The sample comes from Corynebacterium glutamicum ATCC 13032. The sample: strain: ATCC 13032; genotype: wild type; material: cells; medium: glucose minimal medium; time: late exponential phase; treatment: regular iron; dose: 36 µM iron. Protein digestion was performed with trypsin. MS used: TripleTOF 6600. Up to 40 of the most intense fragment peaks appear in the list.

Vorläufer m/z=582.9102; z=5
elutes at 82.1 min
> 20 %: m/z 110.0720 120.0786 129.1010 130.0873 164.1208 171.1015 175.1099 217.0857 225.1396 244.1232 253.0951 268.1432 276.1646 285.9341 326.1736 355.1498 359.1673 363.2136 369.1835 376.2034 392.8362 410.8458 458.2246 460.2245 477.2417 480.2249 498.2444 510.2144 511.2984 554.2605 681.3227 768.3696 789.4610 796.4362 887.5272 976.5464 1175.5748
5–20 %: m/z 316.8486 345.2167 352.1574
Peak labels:
* 276.16 = y2 +TR
* 477.24 = y5 +GGS
* 887.53 = y9
* 460.22 = b4
* 110.07 = imm H
* 120.08 = imm F
Best hit: TPFNQVVKDAGVSVSEIDHVVLVGGSTR, probability 0.60; or something else, probability 0.40